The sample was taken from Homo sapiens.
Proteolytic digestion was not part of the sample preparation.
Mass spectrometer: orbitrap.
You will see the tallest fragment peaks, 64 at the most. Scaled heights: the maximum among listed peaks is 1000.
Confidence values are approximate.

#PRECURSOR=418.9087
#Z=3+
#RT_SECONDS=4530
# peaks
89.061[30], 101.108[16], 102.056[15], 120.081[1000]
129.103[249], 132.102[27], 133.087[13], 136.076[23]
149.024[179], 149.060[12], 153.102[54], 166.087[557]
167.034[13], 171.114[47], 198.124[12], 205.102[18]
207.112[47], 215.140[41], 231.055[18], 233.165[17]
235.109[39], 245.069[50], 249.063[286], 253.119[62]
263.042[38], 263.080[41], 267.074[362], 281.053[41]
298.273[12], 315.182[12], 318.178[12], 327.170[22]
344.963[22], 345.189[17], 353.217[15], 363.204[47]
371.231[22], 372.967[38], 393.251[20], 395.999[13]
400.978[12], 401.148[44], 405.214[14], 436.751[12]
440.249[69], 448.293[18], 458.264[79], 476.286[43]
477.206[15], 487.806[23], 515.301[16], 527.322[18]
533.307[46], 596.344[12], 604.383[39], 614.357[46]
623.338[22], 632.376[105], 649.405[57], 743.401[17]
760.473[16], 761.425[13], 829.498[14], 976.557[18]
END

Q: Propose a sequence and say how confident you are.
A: KSFLGVKELSF (firm)

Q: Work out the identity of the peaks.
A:
mz,ion
166.09,y1 +F
253.12,y2 +S
623.34,y5 +KEL
363.20,b3 +KSF
476.29,b4 +L
533.31,b5 +G
632.38,b6 +V
760.47,b7 +K
235.11,y2-H2O
761.43,y7-H2O
198.12,b2-H2O
345.19,b3-H2O
515.30,b5-H2O
614.36,b6-H2O
436.75,b8-NH3++
101.11,a1
448.29,a4
604.38,a6
171.11,internal LG
318.18,internal FLG
353.22,internal KEL-H2O
371.23,internal KEL
405.21,internal SFLG
458.26,internal KELS
102.06,immonium E
120.08,immonium F